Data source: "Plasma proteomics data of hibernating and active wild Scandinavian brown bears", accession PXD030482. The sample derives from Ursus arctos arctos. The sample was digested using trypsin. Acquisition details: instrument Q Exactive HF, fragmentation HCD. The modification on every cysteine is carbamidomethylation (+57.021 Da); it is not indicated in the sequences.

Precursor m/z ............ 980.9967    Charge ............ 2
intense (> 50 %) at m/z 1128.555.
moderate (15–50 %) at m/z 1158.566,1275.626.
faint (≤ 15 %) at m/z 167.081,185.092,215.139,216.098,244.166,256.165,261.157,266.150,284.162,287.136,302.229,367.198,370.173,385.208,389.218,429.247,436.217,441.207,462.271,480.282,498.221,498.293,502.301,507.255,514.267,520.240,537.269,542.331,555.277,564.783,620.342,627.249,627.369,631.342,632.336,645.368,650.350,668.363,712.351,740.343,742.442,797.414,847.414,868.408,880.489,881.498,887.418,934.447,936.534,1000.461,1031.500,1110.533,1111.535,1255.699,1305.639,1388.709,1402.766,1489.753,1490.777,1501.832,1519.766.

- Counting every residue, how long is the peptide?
  19 residues.

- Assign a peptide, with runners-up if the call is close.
  #1 STPSVTLFPPSSEELGANK	0.95
#2 STPVSTLFPPSSEELGANK	0.05
Two adjacent residues could be the other way round.

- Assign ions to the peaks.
  1128.555 y11 | 1275.626 y12 | 266.150 internal PSV-H2O | 385.208 internal TPSV | 1489.753 y14 | 1031.500 y10 | 1111.535 y11-NH3 | 185.092 internal PS | 1110.533 y11-H2O | 167.081 internal PS-H2O | 1388.709 y13 | 284.162 internal PSV | 498.293 internal PSVTL | 502.301 y5 | 507.255 y10-H2O 2+ | 389.218 y4 | 261.157 y2 | 934.447 y9 | 564.783 y11 2+ | 631.342 y6 | 668.363 b7-H2O | 847.414 y8 | 215.139 internal TL | 498.221 internal PPSSE | 555.277 b6-H2O

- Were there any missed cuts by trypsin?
  The peptide contains none.

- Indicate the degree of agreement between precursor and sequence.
  Computed m/z 980.9967, giving 0.0 ppm error.